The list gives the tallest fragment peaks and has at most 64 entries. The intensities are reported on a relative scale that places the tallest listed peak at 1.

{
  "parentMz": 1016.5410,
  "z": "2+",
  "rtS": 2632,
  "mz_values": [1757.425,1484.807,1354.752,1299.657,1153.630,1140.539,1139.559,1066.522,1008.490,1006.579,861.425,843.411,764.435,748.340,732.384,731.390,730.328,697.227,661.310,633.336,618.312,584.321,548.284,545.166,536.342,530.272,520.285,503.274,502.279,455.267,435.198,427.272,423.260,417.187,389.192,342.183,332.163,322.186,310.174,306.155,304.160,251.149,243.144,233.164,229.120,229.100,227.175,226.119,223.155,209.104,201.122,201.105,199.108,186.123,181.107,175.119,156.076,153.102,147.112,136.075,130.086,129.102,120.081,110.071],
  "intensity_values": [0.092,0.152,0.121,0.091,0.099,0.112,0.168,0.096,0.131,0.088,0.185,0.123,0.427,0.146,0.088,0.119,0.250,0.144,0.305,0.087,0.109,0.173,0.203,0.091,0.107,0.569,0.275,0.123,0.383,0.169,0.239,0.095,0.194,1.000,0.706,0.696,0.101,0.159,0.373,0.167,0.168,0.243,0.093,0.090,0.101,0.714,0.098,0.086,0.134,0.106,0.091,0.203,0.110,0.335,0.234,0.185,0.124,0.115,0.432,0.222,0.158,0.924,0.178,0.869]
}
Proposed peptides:
- EPAHLMSLFGGKPMIIYK | 99%
Formula: C95H150N22O23S2
Monoisotopic mass: 2031.0686 Da
Protein's organism: Mus musculus
Measured neutral mass: 2031.067 Da
Order not shown by the fragments: E1-H4, M6-L8, P13-M14
Peak labels: 147.112 -> y1, 310.174 -> y2, 423.260 -> y3, 536.342 -> y4, 764.435 -> y6, 1006.579 -> y9, 1153.630 -> y10, 1484.807 -> y13, 435.198 -> b4, 548.284 -> b5, 1140.539 -> b11, 129.102 -> y1-18, 130.086 -> y1-17, 417.187 -> b4-18, 530.272 -> b5-18, 661.310 -> b6-18, 748.340 -> b7-18, 861.425 -> b8-18, 1008.490 -> b9-18, 199.108 -> a2, 520.285 -> a5, 181.107 -> int. AH-28, 186.123 -> int. GK, 201.105 -> int. PM-28, 201.122 -> int. SL, 209.104 -> int. AH, 223.155 -> int. HL-28, 227.175 -> int. II, 229.100 -> int. PM, 243.144 -> int. GGK, 251.149 -> int. HL, 306.155 -> int. PAH, 322.186 -> int. AHL, 332.163 -> int. LMS, 342.183 -> int. PMI, 455.267 -> int. PMII, 110.071 -> imm H, 120.081 -> imm F, 136.075 -> imm Y

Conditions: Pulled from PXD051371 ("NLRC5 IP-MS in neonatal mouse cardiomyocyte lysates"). The sample under study is from Mus musculus. Peptides were produced with trypsin as the protease. Fragmentation: HCD; instrument: Q Exactive HF.